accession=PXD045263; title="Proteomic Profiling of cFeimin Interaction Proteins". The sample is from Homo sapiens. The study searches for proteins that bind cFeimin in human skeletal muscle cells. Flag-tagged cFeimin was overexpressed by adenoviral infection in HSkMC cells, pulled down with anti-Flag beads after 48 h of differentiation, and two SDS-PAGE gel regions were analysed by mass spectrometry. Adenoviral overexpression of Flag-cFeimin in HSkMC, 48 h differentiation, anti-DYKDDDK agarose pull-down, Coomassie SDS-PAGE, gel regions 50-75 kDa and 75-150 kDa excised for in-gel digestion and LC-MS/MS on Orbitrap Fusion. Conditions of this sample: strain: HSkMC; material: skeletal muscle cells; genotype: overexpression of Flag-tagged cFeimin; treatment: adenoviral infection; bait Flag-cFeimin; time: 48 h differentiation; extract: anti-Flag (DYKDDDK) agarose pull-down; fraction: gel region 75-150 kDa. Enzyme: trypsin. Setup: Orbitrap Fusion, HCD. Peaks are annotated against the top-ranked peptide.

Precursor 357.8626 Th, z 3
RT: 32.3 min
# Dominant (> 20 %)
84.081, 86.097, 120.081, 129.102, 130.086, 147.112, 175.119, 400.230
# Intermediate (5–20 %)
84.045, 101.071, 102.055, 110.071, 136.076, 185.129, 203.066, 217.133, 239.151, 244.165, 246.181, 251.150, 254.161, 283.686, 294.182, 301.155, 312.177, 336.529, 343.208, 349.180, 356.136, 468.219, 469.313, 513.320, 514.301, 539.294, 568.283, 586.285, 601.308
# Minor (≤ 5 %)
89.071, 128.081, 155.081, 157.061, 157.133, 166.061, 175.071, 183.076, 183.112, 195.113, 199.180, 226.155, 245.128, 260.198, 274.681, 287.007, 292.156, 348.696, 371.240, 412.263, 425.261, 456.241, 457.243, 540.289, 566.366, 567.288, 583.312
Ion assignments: 175.119 = y1, 312.177 = y2, 425.261 = y3, 371.240 = b3, 336.529 = precursor-CH4SO+++, 84.045 = imm(E-H2O), 86.097 = imm(L/I), 102.055 = imm(E), 110.071 = imm(H)
Assignment: TRLM[Oxidation]ELHR
Posterior probability: 98%
Could also be: none
Mods: oxidation on M4
Calculated monoisotopic mass: 1070.5655 Da
Bond coverage: 4 of 7
Taxon: Homo sapiens
Measured neutral mass: 1070.566 Da